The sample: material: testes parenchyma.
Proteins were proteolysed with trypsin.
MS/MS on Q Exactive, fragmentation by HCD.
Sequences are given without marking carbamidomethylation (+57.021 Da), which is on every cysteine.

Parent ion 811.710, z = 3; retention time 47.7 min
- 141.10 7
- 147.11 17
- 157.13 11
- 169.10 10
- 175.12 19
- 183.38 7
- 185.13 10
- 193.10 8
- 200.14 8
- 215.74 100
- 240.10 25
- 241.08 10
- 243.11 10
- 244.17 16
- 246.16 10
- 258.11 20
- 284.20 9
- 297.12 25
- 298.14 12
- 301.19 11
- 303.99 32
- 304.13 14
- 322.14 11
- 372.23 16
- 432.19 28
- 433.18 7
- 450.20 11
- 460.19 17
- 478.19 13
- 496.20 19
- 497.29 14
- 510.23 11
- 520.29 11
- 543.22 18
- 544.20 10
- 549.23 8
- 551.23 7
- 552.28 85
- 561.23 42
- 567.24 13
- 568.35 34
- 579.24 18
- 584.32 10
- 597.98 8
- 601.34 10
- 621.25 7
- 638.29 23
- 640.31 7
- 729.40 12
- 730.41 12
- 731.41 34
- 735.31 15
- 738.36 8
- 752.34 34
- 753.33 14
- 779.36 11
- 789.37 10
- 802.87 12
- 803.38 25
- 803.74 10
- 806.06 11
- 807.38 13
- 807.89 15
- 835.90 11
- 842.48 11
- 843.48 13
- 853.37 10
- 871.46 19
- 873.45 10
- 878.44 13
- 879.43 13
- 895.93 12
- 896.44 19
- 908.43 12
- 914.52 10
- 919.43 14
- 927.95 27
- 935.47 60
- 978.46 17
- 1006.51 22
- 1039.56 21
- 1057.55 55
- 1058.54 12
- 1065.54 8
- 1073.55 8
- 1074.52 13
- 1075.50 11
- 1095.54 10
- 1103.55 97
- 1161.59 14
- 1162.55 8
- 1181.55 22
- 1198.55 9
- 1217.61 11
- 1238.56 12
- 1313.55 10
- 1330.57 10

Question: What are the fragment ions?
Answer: y1 +K at 147.11 | y2 +P at 244.17 | y3 +G at 301.19 | y4 +A at 372.23 | y6 +PV at 568.35 | y7 +Y at 731.41 | y8 +M[Oxidation] at 878.44 | y9 +G at 935.47 | y10 +A at 1006.51 | y11 +P at 1103.55 | y11²⁺ at 552.28 | y12 +N at 1217.61 | y16²⁺ at 807.38 | y17²⁺ +G at 835.90 | y18²⁺ +S at 879.43 | y19²⁺ +P at 927.95 | y20²⁺ +T at 978.46 | b2 +EQ at 258.11 | b4 +GY at 478.19 | b5 +T at 579.24 | b13 at 1330.57 | y9-CH4SO at 871.46 | y11-CH4SO at 1039.56 | y11-CH4SO²⁺ at 520.29 | y19-NH3²⁺ at 919.43 | b2-H2O at 240.10 | b2-NH3 at 241.08 | b3-H2O at 297.12 | b4-H2O at 460.19 | b5-H2O at 561.23 | b13-NH3 at 1313.55 | a4 at 450.20 | int PA-CO at 141.10 | int PA at 169.10 | int NQ at 243.11 | int GYT-H2O at 304.13 | int GYT at 322.14 | int PSGPGN at 510.23 | y16²⁺+i at 807.89

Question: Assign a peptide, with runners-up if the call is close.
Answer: EQGYTPSGPGNQNPAGM[Oxidation]YPVAGPK
Estimated confidence: 0.99
Not ruled out: -

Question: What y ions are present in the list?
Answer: y1, y2, y3, y4, y6, y7, y8, y9, y10, y11, y12, y16, y17, y18, y19 and y20.

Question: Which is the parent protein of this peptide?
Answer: LIM domain containing preferred translocation partner in lipoma (LPP, A0AAA9U1Y4), residues 349 to 372.

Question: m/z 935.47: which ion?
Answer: The peak at m/z 935.47 comes from y9, that is, the last 9 residues (GMYPVAGPK), charge 1+.

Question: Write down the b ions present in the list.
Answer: b2, b4, b5 and b13.